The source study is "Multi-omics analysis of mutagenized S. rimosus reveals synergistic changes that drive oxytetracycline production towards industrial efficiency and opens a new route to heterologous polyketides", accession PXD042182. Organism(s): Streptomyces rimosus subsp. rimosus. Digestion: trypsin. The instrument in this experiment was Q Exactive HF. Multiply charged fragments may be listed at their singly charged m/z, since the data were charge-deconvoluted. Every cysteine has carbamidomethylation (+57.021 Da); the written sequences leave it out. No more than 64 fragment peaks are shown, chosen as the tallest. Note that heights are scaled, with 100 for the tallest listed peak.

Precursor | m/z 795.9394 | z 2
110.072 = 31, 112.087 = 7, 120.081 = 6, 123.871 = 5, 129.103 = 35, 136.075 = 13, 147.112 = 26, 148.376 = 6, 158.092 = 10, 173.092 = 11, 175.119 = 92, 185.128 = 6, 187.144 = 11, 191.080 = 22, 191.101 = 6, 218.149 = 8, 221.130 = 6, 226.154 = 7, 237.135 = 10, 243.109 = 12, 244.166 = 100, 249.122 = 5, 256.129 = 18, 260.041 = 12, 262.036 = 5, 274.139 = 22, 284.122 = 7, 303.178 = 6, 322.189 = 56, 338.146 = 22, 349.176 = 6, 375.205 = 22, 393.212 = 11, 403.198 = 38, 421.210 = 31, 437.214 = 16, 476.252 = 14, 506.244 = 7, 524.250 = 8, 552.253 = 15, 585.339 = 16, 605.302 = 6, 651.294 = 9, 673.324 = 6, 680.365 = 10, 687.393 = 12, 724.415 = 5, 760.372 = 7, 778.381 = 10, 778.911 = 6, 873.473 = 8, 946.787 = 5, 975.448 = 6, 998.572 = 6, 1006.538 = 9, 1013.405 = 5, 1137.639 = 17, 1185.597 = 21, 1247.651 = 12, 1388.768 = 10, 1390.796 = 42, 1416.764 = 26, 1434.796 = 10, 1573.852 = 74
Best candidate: AEHVNSVIRPALER [90%]
Modifications: none
Precursor mass error: +0.3 ppm
Explained intensity: 30%
Bond coverage: 5 of 13
Protein: Thymidylate kinase (tmk1, A0ABY3Z2K3)
Location: 584-597
Organism: Streptomyces rimosus
What each peak is:
175.119: y1
1390.796: y12
110.072: imm H
1416.764: b13
338.146: b3
1137.639: y10-17
437.214: b4
585.339: y5
687.393: y12-17^2+
173.092: a2
1388.768: a13
158.092: y1-17
1006.538: b9
112.087: imm R-17
724.415: y6-17